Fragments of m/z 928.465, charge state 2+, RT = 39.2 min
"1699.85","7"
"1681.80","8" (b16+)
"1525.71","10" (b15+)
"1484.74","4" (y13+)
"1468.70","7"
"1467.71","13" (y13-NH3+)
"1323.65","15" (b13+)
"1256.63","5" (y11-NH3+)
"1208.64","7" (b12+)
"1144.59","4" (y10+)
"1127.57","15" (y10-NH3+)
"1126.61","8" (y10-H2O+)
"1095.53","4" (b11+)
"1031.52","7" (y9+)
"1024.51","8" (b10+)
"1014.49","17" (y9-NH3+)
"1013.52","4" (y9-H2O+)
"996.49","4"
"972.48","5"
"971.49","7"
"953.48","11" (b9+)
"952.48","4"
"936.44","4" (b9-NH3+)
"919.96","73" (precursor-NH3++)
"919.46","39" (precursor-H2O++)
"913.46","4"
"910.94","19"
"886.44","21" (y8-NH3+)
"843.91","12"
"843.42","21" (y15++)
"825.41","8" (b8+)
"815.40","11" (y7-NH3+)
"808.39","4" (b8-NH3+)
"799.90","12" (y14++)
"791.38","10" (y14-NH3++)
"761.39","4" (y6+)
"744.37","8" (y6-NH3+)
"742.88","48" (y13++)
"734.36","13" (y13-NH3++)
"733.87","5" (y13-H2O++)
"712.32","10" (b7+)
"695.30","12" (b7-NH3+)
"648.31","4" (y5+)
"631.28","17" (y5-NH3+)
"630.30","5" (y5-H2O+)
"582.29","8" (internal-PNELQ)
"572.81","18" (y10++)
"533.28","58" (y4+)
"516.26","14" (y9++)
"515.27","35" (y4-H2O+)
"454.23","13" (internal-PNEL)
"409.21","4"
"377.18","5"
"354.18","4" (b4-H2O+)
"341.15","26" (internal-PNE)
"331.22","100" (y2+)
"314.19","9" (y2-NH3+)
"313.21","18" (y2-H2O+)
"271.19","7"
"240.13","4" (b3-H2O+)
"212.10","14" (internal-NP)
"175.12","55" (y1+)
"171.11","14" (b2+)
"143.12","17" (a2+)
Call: GLSNPNELQAAIDSN[Deamidated]RR [confident]
Mods: deamidation on N15; Molecular formula: C75H126N26O29; Species: Homo sapiens

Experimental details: The biological source of the sample is Homo sapiens. Digestion was done with trypsin. Fragmentation by HCD.